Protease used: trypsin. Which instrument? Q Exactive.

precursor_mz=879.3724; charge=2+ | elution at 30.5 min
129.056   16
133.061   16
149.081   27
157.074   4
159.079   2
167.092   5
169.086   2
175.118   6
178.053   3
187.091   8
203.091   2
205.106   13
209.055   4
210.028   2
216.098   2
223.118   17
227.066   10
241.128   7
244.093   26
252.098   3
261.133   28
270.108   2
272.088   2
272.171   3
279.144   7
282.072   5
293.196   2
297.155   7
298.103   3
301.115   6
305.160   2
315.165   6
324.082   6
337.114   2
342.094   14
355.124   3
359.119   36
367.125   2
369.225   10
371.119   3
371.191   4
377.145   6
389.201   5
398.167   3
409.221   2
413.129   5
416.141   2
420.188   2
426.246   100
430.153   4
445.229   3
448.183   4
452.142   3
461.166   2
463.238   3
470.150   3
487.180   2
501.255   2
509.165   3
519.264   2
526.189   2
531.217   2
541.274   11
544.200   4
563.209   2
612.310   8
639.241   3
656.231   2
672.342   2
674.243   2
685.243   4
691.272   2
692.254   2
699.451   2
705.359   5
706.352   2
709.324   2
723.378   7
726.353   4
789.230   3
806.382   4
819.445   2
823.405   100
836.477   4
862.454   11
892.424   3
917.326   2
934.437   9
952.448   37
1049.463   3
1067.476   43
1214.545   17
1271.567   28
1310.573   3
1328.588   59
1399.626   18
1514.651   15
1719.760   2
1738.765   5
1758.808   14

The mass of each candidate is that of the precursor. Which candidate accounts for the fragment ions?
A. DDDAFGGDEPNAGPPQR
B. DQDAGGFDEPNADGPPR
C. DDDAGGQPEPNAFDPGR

Option B.

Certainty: 99%
Peak labels: 175.118 (y1+) | 216.098 (a2+) | 227.066 (b2-NH3+) | 244.093 (b2+) | 270.108 (int DGP) | 272.171 (y2+) | 301.115 (int NAD) | 342.094 (b3-NH3+) | 359.119 (b3+) | 369.225 (y3+) | 377.145 (int GGFD) | 398.167 (int PNAD) | 409.221 (y4-NH3+) | 413.129 (b4-NH3+) | 426.246 (y4+) | 430.153 (b4+) | 470.150 (b5-NH3+) | 487.180 (b5+) | 526.189 (b6-H2O+) | 541.274 (y5+) | 544.200 (b6+) | 612.310 (y6+) | 674.243 (b7-NH3+) | 691.272 (b7+) | 709.324 (y7-NH3+) | 726.353 (y7+) | 806.382 (y8-NH3+) | 823.405 (y8+) | 917.326 (b9-H2O+) | 934.437 (y9-H2O+) | 952.448 (y9+) | 1049.463 (y10-H2O+) | 1067.476 (y10+) | 1214.545 (y11+) | 1271.567 (y12+) | 1310.573 (y13-H2O+) | 1328.588 (y13+) | 1399.626 (y14+) | 1514.651 (y15+)